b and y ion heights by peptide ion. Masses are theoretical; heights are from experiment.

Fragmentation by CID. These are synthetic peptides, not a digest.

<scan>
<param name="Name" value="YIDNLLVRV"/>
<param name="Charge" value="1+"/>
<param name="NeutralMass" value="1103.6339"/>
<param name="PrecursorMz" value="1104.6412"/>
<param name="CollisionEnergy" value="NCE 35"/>
<Mz>486.340 506.225 599.424 619.309 713.467 732.393 828.494 831.461 987.562</Mz>
<y>1 2 3 5 100 3 4 2 14</y>
<ann>"y4" "b4" "y5" "b5" "y6" "b6" "y7" "b7" "b8"</ann>
</scan>

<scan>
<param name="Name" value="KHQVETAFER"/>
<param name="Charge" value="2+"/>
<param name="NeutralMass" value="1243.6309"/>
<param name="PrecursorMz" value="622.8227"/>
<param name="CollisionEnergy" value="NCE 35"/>
<Mz>266.161 376.682 451.230 490.246 493.288 522.267 558.775 752.357 851.426 941.484 979.484 1070.526 1116.543</Mz>
<y>5 2 2 6 2 3 100 4 10 1 16 3 2</y>
<ann>"b2" "y6²⁺" "y3" "y8²⁺" "b4" "y4" "y9²⁺" "y6" "y7" "b8" "y8" "b9" "y9"</ann>
</scan>

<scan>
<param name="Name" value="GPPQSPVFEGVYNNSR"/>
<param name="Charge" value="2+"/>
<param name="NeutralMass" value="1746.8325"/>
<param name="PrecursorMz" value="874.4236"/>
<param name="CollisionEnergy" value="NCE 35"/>
<Mz>376.194 380.193 467.225 490.237 641.315 653.300 663.346 684.831 752.369 797.386 809.390 810.414 845.913 938.433 939.457 996.479 1085.501 1095.547 1184.569 1258.610 1281.622 1368.654 1372.653 1486.696 1496.713 1573.728 1593.766</Mz>
<y>2 7 21 11 2 34 13 2 5 49 45 31 17 23 27 3 34 13 6 6 100 37 2 1 6 2 29</y>
<ann>"y3" "b4" "b5" "y4" "y11²⁺" "y5" "b7" "y12²⁺" "y6" "y14²⁺" "y7" "b8" "y15²⁺" "y8" "b9" "b10" "y9" "b11" "y10" "b12" "y11" "y12" "b13" "b14" "y13" "b15" "y14"</ann>
</scan>

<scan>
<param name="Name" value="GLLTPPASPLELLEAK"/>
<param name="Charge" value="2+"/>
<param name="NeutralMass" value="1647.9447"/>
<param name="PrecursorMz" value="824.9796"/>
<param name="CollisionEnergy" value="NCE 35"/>
<Mz>385.245 584.335 632.861 650.387 683.385 737.419 739.927 796.469 815.487 912.540 999.572 1167.662 1264.715 1365.762</Mz>
<y>7 2 100 1 14 1 1 1 7 2 2 4 31 2</y>
<ann>"b4" "y11²⁺" "y12²⁺" "b7" "y13²⁺" "b8" "y14²⁺" "y15²⁺" "y7" "y8" "y9" "y11" "y12" "y13"</ann>
</scan>

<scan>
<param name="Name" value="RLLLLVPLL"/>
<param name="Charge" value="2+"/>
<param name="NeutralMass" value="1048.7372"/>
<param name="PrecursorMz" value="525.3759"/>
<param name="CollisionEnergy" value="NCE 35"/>
<Mz>245.186 342.239 383.277 403.287 441.307 459.829 496.361 554.391 609.445 708.513 805.566 918.650</Mz>
<y>3 94 1 12 16 32 4 2 17 100 4 6</y>
<ann>"y2" "y3" "b3" "b7²⁺" "y4" "b8²⁺" "b4" "y5" "b5" "b6" "b7" "b8"</ann>
</scan>

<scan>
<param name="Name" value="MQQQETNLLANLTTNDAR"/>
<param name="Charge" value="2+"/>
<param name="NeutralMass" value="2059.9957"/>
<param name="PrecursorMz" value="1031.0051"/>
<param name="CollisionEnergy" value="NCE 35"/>
<Mz>361.183 388.165 475.226 516.224 576.274 601.330 645.266 677.321 746.314 773.397 790.405 837.426 860.357 901.456 904.448 965.485 973.441 975.485 1086.525 1088.569 1157.562 1201.654 1271.605 1315.696 1384.689 1416.744 1485.737 1545.787 1586.784 1673.845 1700.827 1815.854 1886.891</Mz>
<y>5 2 11 3 29 1 7 76 4 1 36 2 7 22 75 3 25 100 32 66 26 16 12 16 34 18 11 11 4 5 6 6 3</y>
<ann>"y3" "b3" "y4" "b4" "y5" "y11²⁺" "b5" "y6" "b6" "y14²⁺" "y7" "y15²⁺" "b7" "y16²⁺" "y8" "y17²⁺" "b8" "y9" "b9" "y10" "b10" "y11" "b11" "y12" "b12" "y13" "b13" "y14" "b14" "y15" "b15" "b16" "b17"</ann>
</scan>